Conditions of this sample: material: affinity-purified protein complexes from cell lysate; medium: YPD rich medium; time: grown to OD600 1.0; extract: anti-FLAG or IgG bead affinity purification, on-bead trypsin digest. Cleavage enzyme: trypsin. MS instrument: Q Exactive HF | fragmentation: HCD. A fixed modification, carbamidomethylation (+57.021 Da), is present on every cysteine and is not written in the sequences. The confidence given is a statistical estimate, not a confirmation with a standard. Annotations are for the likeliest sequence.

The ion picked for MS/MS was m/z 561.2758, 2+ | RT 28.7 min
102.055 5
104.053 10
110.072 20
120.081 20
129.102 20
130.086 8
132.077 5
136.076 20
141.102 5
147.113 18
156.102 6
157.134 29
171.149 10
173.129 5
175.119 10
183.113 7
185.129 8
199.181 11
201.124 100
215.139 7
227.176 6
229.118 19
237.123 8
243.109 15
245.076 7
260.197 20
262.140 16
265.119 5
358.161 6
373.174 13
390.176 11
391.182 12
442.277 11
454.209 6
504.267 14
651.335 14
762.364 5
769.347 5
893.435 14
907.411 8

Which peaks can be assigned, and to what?
147.113 [y1]; 262.140 [y2]; 391.182 [y3]; 504.267 [y4]; 651.335 [y5]; 893.435 [y7]; 229.118 [b2]; 129.102 [y1-H2O]; 130.086 [y1-NH3]; 373.174 [y3-H2O]; 762.364 [y6-NH3]; 201.124 [a2]; 243.109 [internal NQ]; 245.076 [internal ED]; 358.161 [internal IED]; 390.176 [internal NQF]; 102.055 [immonium E]; 120.081 [immonium F]

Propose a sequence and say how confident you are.
DINQFIEDK (firm)

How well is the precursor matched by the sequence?
Calc. m/z 561.2773, error -2.7 ppm.